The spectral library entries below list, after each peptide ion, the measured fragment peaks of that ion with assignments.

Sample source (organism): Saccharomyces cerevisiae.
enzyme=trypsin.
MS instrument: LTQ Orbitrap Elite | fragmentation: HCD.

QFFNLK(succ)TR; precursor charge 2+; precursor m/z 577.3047
120.082[150] = imm F
125.026[34]
126.487[35]
128.308[39]
129.301[32]
151.251[37]
152.893[35]
192.783[37]
195.932[39]
218.644[37]
221.049[40]
231.114[112]
248.139[213] = a2
252.367[42]
262.119[48] = internal-FN
276.136[80] = b2
276.168[166] = y2
285.427[35]
288.261[40]
306.562[43]
347.073[38]
347.225[46]
424.964[44]
439.744[47] = y6^2
473.239[51]
475.201[51]
483.407[43]
499.810[39]
504.278[257] = y3
507.186[42]
518.293[101]
520.222[76] = b4-NH3
522.480[43]
539.185[42]
543.282[41]
559.782[62]
568.299[999] = parent-H2O^2
587.274[43]
617.367[132] = y4
626.052[40]
633.310[68] = b5-NH3
634.489[43]
731.411[215] = y5
742.782[39]
751.912[43]
878.473[508] = y6
879.488[65]
889.274[50]
906.814[45]
921.759[41]
988.560[67]
1025.563[105]
1026.600[41]
1080.750[45]
Probability: 0.99